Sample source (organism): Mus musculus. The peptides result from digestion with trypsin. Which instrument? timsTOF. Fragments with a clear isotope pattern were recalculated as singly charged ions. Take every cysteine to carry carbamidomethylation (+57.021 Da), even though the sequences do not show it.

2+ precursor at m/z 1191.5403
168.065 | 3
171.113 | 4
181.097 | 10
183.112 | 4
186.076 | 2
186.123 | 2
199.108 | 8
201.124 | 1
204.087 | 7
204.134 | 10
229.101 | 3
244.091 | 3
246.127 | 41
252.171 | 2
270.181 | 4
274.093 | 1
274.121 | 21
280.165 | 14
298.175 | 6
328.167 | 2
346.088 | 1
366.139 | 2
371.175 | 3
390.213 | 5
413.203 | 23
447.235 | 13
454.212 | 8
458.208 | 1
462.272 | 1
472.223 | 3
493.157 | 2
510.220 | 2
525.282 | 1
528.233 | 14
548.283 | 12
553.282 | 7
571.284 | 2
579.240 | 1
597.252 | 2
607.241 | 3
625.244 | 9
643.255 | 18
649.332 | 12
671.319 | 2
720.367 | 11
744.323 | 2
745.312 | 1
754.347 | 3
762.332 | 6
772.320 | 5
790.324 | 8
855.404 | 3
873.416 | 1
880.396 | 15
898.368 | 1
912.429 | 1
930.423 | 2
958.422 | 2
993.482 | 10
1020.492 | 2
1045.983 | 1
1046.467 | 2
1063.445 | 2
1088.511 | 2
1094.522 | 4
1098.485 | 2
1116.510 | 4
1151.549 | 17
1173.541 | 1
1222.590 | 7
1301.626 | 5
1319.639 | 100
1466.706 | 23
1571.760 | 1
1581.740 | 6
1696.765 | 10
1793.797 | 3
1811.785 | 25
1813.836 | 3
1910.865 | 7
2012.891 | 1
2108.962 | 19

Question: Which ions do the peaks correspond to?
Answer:
- y2 +GK, 204.134
- y3 +W, 390.213
- y4 +G, 447.235
- y5 +T, 548.283
- y6 +T, 649.332
- y7 +A, 720.367
- y8 +C, 880.396
- y9 +L, 993.482
- y10 +T, 1094.522
- y11 +G, 1151.549
- y12 +A, 1222.590
- y13 +P, 1319.639
- y14 +F, 1466.706
- y15 +D, 1581.740
- y16 +D, 1696.765
- y17 +D, 1811.785
- y18 +V, 1910.865
- y20 +PT, 2108.962
- b2 +CL, 274.121
- b3 +P, 371.175
- b4 +T, 472.223
- b5 +V, 571.284
- b9, 1063.445
- y2-18, 186.123
- y13-18, 1301.626
- y17-18, 1793.797
- y20-18^2, 1045.983
- y20-17^2, 1046.467
- b4-18, 454.212
- b5-18, 553.282
- b8-18, 898.368
- a2, 246.127
- int(PT-28), 171.113
- int(PT-18), 181.097
- int(TV-18), 183.112
- int(PT), 199.108
- int(TV), 201.124
- int(PTV-18), 280.165
- int(PTV), 298.175
- int(DDD), 346.088
- int(PTVD), 413.203
- int(DDDF), 493.157
- int(PTVDD), 528.233
- int(PTVDDD), 643.255

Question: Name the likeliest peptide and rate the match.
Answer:
- CLPTVDDDFPAGTLCATTGWGK	high, 99%

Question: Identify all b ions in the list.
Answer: b2, b3, b4, b5 and b9.

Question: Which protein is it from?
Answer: Chymotrypsinogen B (Ctrb1, Q9CR35), residues 140 to 161.